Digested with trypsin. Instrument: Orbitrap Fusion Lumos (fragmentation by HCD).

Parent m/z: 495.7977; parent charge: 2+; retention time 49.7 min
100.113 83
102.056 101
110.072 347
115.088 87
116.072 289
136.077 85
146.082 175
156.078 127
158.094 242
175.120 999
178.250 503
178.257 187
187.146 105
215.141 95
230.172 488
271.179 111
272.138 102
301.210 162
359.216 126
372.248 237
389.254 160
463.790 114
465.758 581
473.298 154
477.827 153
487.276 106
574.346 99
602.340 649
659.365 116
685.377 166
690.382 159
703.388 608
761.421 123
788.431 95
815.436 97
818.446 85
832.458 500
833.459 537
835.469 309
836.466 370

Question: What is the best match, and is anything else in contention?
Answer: {"[TMT6plex]-AATETIR": 0.98}

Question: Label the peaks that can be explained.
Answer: 175.120 is y1, 389.254 is y3, 690.382 is y6, 301.210 is b1, 372.248 is b2, 473.298 is b3, 602.340 is b4, 703.388 is b5, 158.094 is y1-NH3, 271.179 is y2-NH3, 685.377 is b5-H2O, 574.346 is a4, 102.056 is imm. E, 230.172 is cleaved tag

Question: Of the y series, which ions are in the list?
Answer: y1, y3 and y6.

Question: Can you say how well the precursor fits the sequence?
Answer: That is an error of +10.1 ppm, since the calculated m/z is 495.7927.

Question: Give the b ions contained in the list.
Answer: b1, b2, b3, b4 and b5.